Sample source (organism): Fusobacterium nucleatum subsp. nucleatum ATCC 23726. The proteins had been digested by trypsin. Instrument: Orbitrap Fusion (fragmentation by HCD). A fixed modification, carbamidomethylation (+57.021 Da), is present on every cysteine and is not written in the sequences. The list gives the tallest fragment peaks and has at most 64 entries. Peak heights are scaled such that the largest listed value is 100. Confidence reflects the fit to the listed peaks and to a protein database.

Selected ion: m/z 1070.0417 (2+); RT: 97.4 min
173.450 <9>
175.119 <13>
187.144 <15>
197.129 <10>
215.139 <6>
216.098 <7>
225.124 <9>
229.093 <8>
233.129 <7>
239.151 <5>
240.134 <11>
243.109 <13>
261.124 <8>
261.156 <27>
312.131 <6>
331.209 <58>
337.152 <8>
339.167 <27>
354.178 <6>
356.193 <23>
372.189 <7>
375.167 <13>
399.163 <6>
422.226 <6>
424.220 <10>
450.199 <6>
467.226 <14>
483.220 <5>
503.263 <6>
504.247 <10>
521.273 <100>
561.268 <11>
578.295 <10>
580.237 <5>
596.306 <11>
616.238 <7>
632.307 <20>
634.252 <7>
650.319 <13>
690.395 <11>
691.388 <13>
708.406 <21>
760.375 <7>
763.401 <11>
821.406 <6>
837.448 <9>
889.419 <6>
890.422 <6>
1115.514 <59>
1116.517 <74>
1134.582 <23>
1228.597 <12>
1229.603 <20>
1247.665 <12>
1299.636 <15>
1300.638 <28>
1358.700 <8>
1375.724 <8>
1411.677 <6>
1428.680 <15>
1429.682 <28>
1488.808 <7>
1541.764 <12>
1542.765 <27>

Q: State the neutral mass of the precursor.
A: 2138.069 Da = 2 × (m/z − 1.00728).

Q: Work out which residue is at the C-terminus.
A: Lysine, symbol K.

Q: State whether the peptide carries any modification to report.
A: No reportable modification.

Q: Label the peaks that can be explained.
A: {"y2": 261.156, "y3": 424.220, "y4": 521.273, "y5": 650.319, "y6": 763.401, "y10": 1134.582, "y11": 1247.665, "y12": 1375.724, "y13": 1488.808, "b5": 580.237, "y4-18": 503.263, "y4-17": 504.247, "y5-18": 632.307, "y12-17": 1358.700, "b6-17": 634.252, "a3": 337.152, "int. IGSN": 372.189, "int. PYN": 375.167}

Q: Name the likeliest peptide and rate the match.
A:
1. YSNNTAIQIGSNILEPYNK | 0.99

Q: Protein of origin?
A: Autotransporter beta-domain protein (HMPREF0397_0697, D5RBW2), residues 1778 to 1796.

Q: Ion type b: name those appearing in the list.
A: b5.

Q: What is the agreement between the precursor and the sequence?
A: Computed m/z 1070.0395, giving +2.1 ppm error.